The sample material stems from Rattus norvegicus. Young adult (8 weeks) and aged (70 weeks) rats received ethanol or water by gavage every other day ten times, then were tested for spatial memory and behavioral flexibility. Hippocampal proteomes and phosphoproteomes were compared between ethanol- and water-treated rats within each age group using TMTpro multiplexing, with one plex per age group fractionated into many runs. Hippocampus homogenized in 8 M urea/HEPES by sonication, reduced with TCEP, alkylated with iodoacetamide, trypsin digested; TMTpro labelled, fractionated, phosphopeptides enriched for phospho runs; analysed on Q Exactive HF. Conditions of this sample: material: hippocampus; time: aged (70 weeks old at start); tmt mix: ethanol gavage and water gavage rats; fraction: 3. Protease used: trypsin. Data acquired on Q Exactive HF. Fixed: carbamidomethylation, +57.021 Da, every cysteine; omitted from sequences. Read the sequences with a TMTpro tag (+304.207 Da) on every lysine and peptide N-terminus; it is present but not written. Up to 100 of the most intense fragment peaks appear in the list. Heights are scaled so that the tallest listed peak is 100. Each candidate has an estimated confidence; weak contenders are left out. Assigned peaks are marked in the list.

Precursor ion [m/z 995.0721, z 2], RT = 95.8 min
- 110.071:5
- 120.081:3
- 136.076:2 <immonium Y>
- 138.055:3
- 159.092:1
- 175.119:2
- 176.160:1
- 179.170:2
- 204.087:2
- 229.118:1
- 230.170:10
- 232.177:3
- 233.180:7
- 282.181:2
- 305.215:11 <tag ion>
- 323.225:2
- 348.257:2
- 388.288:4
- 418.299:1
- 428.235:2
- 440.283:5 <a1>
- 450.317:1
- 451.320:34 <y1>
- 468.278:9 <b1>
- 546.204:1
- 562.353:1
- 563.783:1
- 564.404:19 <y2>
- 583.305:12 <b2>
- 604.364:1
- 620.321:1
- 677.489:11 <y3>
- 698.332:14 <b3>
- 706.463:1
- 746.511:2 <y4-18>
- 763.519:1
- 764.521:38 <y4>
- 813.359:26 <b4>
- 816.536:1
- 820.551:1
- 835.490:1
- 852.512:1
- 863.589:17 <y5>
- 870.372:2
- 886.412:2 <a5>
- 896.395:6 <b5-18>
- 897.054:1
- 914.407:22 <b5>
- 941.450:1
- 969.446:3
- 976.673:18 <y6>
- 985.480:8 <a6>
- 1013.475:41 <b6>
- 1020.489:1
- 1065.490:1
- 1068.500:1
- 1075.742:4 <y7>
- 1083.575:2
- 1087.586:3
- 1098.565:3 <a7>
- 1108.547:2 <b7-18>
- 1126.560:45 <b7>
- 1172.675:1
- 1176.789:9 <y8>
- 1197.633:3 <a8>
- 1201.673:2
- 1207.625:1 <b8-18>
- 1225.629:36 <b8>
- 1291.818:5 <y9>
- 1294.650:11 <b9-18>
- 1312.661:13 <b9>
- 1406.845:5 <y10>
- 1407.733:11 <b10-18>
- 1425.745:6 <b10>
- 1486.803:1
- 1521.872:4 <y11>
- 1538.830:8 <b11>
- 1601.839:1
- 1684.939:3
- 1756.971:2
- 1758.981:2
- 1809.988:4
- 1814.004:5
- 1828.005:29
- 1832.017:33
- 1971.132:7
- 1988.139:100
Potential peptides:
* YDDDTVLVSLLK (confident, 99%)
Chemical formula: C78[13C]14H151N15[15N]4O28
Monoisotopic mass: 1988.1327 Da
Cleavages seen: 11 of 11
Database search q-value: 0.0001
Source protein: Ubiquitin-like modifier-activating enzyme ATG7 (Atg7, Q641Y5)
Stretches of unproven order: none